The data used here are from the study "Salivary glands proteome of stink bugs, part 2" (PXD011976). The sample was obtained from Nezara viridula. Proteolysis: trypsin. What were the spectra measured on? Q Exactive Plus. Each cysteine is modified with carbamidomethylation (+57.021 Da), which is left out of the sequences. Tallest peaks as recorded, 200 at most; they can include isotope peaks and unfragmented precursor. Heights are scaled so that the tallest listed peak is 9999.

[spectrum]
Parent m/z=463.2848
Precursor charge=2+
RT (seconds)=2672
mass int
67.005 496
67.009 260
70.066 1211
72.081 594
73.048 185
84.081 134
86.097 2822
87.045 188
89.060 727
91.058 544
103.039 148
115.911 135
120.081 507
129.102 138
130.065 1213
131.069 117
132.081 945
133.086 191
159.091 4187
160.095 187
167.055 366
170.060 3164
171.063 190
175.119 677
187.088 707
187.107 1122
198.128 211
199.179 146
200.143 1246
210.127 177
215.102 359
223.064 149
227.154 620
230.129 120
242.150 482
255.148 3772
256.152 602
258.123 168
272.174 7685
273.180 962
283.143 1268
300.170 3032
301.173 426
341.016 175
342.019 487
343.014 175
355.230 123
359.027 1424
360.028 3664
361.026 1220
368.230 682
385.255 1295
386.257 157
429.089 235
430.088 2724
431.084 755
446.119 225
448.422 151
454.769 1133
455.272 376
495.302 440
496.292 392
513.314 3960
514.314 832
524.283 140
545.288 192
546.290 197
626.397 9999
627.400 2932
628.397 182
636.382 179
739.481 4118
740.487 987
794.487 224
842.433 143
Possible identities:
  WLIQIPR, probability 70%
  WIIQIPR, probability 30%
Observed mass: 924.555 Da
Peak assignments for the first candidate: 626.397 [y5], 272.174 [y2], 159.091 [imm W], 739.481 [y6], 513.314 [y4], 255.148 [y2-NH3], 300.170 [b2], 627.400 [y5 isotope], 86.097 [imm L/I], 385.255 [y3], 70.066 [imm P], 454.769 [parent-NH3++], 740.487 [y6 isotope], 273.180 [y2 isotope], 514.314 [y4 isotope], 368.230 [y3-NH3], 175.119 [y1], 256.152 [y2-NH3 isotope], 242.150 [internal-IQ], 495.302 [y4-H2O], 301.173 [b2 isotope], 496.292 [y4-NH3], 455.272 [parent-NH3++ isotope], 160.095 [imm W isotope], 636.382 [b5-H2O], 386.257 [y3 isotope], 524.283 [b4-NH3], 355.230 [internal-LIQ]